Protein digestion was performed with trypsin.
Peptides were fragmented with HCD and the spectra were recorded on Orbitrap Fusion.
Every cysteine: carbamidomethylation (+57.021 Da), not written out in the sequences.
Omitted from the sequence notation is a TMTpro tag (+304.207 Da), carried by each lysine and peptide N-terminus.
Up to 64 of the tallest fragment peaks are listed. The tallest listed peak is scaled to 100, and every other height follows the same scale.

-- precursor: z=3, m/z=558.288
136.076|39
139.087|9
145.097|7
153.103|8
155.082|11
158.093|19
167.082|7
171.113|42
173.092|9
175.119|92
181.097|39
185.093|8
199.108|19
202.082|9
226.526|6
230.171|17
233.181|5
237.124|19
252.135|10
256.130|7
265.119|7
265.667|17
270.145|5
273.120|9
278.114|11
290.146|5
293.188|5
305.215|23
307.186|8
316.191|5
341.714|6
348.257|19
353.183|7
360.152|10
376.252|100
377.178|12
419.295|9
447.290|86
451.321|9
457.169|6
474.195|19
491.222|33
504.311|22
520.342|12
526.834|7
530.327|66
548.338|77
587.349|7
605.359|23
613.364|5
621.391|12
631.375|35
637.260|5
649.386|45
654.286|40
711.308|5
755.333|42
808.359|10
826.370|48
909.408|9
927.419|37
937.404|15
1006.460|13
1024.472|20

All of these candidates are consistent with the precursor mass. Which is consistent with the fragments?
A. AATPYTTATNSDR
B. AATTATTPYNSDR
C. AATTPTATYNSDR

C.

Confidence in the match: 0.99
Peak assignments:
136.076: Imm-Y
145.097: internal AT-28
155.082: internal AT-18
158.093: y(1)-17
171.113: internal TP-28
173.092: internal AT
175.119: y(1)
181.097: internal TP-18
199.108: internal TP
202.082: internal NS
237.124: internal TY-28
252.135: internal PTA-18
265.119: internal TY
270.145: internal PTA
273.120: y(2)-17
278.114: internal YN
290.146: y(2)
305.215: intact tag
348.257: a(1)
360.152: y(3)-17
376.252: b(1)
377.178: y(3)
419.295: a(2)
447.290: b(2)
474.195: y(4)-17
491.222: y(4)
520.342: a(3)
530.327: b(3)-18
548.338: b(3)
621.391: a(4)
631.375: b(4)-18
637.260: y(5)-17
649.386: b(4)
654.286: y(5)
755.333: y(6)
808.359: y(7)-18
826.370: y(7)
909.408: y(8)-18
927.419: y(8)
1006.460: y(9)-18
1024.472: y(9)